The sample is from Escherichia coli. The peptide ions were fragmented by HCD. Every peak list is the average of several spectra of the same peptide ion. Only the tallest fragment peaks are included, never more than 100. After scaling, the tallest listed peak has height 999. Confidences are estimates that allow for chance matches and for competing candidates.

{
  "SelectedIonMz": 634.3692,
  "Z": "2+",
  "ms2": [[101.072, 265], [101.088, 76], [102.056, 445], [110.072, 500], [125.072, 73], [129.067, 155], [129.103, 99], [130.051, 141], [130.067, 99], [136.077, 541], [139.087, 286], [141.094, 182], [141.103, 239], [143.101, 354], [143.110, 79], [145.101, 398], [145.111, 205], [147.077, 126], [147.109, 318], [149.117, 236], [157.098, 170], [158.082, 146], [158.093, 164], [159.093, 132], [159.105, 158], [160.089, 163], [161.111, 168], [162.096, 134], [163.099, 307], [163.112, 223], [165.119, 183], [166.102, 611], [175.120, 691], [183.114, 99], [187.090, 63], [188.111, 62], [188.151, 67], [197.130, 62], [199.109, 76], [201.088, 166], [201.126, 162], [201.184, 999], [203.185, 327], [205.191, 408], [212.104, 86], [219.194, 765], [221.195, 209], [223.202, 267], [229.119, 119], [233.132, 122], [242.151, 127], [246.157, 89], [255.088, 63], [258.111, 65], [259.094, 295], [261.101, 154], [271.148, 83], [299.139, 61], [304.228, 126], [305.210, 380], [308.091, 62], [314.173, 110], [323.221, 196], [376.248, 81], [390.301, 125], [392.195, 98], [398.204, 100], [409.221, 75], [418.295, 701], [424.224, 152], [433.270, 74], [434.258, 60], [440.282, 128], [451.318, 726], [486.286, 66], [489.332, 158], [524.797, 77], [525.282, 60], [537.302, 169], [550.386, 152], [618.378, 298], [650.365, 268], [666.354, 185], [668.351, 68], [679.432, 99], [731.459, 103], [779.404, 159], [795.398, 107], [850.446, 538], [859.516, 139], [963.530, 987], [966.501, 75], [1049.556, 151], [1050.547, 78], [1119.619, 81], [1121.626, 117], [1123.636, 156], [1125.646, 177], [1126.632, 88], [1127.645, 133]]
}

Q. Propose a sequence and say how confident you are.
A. [+304.2054]-LAELQYAR (99%)

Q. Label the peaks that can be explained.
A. y1 at 175.120 | y2 at 246.157 | y3 at 409.221 | y5 at 650.365 | y6 at 779.404 | y7 at 850.446 | b1 at 418.295 | b2 at 489.332 | b3 at 618.378 | b4 at 731.459 | b5 at 859.516 | y1-NH3 at 158.093 | y3-NH3 at 392.195 | a1 at 390.301 | immonium Q at 101.072 | immonium E at 102.056 | immonium Y at 136.077 | intact tag at 305.210

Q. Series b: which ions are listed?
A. b1, b2, b3, b4 and b5.